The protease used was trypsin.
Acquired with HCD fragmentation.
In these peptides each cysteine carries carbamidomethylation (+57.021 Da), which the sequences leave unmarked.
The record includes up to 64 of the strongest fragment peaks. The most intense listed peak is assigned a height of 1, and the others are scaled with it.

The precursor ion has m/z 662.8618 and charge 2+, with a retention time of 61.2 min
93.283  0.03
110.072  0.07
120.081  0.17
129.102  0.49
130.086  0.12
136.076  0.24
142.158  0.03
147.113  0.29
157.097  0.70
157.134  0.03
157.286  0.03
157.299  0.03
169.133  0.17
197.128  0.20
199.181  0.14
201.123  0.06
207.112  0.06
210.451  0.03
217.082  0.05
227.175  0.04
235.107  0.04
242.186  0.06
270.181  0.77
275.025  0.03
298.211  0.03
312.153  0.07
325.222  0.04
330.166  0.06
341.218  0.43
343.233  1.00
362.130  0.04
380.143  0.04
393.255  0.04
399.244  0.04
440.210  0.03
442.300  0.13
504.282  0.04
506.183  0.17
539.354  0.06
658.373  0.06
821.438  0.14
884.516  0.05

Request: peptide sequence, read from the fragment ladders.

For the precursor at m/z 662.8618 in charge state 2+, the neutral mass is 1323.709 Da.

Series: y; read from: C-terminus; start: water plus a proton (19.018):
y1 147.113: +128.095 = K
y3 343.233: +196.120 = tentatively P + V, order unknown
y4 442.300: +99.067 = V
y6 658.373: +216.073 = tentatively D + T, or E + S, order unknown
y7 821.438: +163.065 = Y
From the final y ion to the whole peptide (MH+): 503.28 = a gap, left open

b series, N-terminal end first, starting from the mass of a proton (1.007):
b ion 157.097: +156.090 = tentatively R, or G + V, order unknown
b ion 270.181: +113.084 = L/I
b ion 341.218: +71.037 = A
b ion 504.282: +163.064 = Y

Putting the steps together: [156.090]LAYY[216.073]V[196.120]K. This is not a full sequence. L = Leu or Ile.

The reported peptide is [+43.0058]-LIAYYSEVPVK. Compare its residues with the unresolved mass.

- [+43.0058]-L: calculated 156.090, observed 156.090
- SE: calculated 216.075, observed 216.073
- PV: calculated 196.121, observed 196.120
Whole peptide: calculated 1323.707 Da, measured 1323.709.

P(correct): 99%
Ion assignments:
mz,ion
147.113,y1
343.233,y3
442.300,y4
658.373,y6
821.438,y7
157.097,b1
270.181,b2
341.218,b3
504.282,b4
130.086,y1-NH3
325.222,y3-H2O
129.102,a1
242.186,a2
169.133,internal VP-CO
197.128,internal VP
207.112,internal AY-CO
217.082,internal SE
235.107,internal AY
380.143,internal YSE
136.076,imm. Y